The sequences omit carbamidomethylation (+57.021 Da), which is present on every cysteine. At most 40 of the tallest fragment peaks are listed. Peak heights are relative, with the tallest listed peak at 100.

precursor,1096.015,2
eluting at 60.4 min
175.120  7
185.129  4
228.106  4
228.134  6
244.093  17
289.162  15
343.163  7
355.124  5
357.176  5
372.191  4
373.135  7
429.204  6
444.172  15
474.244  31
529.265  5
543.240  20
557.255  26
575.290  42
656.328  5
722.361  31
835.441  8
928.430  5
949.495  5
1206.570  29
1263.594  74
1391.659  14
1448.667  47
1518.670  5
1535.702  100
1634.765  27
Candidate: IAEDGAVSGQGPCNLFTGQNR (0.99)
Formula: C90H143N29O33S
Calculated monoisotopic mass: 2190.0124 Da
Intensity explained: 92%
Cleavages seen: 15 of 20
Precursor neutral mass: 2190.015 Da
Order taken from the database: I1-A2, E3-D4, G5-A6, P12-C13, G18-Q19
Peak assignments:
175.120,y1+
289.162,y2+
474.244,y4+
575.290,y5+
722.361,y6+
835.441,y7+
949.495,y8+
1206.570,y10+
1263.594,y11+
1391.659,y12+
1448.667,y13+
1535.702,y14+
1634.765,y15+
185.129,b2+
429.204,b4+
557.255,b6+
656.328,b7+
928.430,b10+
1518.670,y14-NH3+
529.265,a6+
228.134,internal NL
244.093,internal DGA
343.163,internal DGAV
372.191,internal VSGQ
373.135,internal AEDG

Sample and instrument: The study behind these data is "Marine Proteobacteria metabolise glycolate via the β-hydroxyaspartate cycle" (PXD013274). Sampled organism(s): Paracoccus denitrificans PD1222. Recorded for this sample: strain: PD1222; material: cells; time: mid-exponential phase; extract: SDS lysate, tryptic peptides (SP3). The protease used was trypsin. Mass spectrometer: Q Exactive.